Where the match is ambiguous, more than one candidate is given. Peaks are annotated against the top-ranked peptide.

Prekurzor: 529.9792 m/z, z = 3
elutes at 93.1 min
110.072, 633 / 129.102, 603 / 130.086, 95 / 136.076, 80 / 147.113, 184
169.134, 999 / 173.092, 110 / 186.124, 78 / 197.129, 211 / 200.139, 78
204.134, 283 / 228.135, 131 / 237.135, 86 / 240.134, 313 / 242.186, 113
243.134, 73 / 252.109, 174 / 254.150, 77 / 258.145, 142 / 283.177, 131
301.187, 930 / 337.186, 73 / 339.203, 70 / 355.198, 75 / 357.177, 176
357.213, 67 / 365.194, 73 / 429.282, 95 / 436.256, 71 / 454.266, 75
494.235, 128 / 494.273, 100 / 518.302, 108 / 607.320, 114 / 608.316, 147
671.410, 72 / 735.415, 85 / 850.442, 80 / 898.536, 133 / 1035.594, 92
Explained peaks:
  147.113 y1 +K
  204.134 y2 +G
  301.187 y3 +P
  429.282 y4 +K
  671.410 y6 +EL
  898.536 y8 +NI
  1035.594 y9 +H
  518.302 y9++
  197.129 b2 +PV
  254.150 b3 +G
  355.198 b4 +T
  454.266 b5 +V
  129.102 y1-H2O
  130.086 y1-NH3
  186.124 y2-H2O
  283.177 y3-H2O
  337.186 b4-H2O
  436.256 b5-H2O
  169.134 a2
  200.139 int(NI-CO)
  228.135 int(NI)
  237.135 int(VH)
  240.134 int(VGT-H2O)
  242.186 int(LK)
  243.134 int(IE)
  252.109 int(HN)
  258.145 int(VGT)
  357.177 int(NIE)
  357.213 int(VGTV)
  365.194 int(HNI)
  494.235 int(HNIE)
  110.072 H immonium
Sequence: PVGTVVHNIELKPGK
How sure: 0.99
Could also be: none
Mods: none
Monoisotopic mass: 1586.9144 Da
Bonds covered: 11 of 14
Protein match: Large ribosomal subunit protein uL2 (rplB, P60431)
Protein positions: 136-150
Organism: Staphylococcus aureus
Precursor neutral mass: 1586.916 Da
Peptide ends: one end was not made by the enzyme
Order not shown by the fragments: P1-V2, N8-I9, E10-L11

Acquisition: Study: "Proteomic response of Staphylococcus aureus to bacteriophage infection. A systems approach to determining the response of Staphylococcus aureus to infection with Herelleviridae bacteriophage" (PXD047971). Biological source: Staphylococcus aureus. Cells were lysed with lysostaphin and deoxycholate, reduced with TCEP, alkylated with chloroacetamide, precipitated with chloroform-methanol, digested with trypsin and desalted on C18. Analysis was by nanoLC reversed-phase C18 on a Q Exactive HF-X with nano-ESI. Sample details: strain: SA191REV (sequence type 239); material: cells; medium: LB. Protease: trypsin.